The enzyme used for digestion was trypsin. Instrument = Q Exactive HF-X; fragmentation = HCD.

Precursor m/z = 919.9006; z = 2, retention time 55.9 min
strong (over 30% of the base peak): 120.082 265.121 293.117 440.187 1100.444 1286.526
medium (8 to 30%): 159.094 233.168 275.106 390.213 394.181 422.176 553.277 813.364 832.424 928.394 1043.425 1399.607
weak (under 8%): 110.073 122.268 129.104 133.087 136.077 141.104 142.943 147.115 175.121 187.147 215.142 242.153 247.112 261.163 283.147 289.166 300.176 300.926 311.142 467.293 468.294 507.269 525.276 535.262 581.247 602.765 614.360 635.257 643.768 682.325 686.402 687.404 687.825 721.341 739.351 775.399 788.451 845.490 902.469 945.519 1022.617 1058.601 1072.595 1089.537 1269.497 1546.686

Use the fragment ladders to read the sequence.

Since the precursor at m/z 919.9006 has charge 2+, its neutral mass is 1837.787 Da.

Stepping through the y ions from the C-terminus, beginning from water plus a proton (19.018):
y1 175.121: +156.103 = R
y2 289.166: +114.045 = N
y3 390.213: +101.047 = T
y4 553.277: +163.064 = Y
y5 682.325: +129.048 = E
y6 813.364: +131.039 = M
y7 928.394: +115.030 = D
y8 1043.425: +115.031 = D
y9 1100.444: +57.019 = G
y11 1399.607: +299.163 = possibly L/I + W (order not shown)
y12 1546.686: +147.079 = F
Last y -> MH+ (whole peptide): 292.11 = possibly E + Y (order not shown)

From a start of one proton (1.007), the b ions read from the N-terminal end:
b2 293.117: +292.110 = possibly E + Y (order not shown)
b3 440.187: +147.070 = F
b5 739.351: +299.164 = possibly L/I + W (order not shown)
b? 1286.526: +547.175 = a gap, not read here

So far the sequence reads [gap 292.110]F[gap 299.164]GDDMEYTNR, with masses in place of the unread parts.

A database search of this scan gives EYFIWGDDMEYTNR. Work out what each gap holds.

292.110 Da is EY, whose residues add up to 292.106.
299.164 Da is IW, whose residues add up to 299.163.
Total: 1837.762 Da calculated, 1837.787 Da from the precursor.

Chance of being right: 99%
Fragment ions:
imm. F	120.082
imm. Y	136.077
imm. W	159.094
y1	175.121
int FI-CO	233.168
int FI	261.163
a2	265.121
b2-H2O	275.106
int YF-CO	283.147
y2	289.166
b2	293.117
int IW	300.176
int YF	311.142
y3	390.213
b3-H2O	422.176
b3	440.187
b4-H2O	535.262
y4	553.277
y10-NH3(2+)	635.257
y10(2+)	643.768
y5	682.325
b5-H2O	721.341
b5	739.351
y6	813.364
y7	928.394
y8	1043.425
y9	1100.444
y10-NH3	1269.497
b10	1286.526
y11	1399.607
y12	1546.686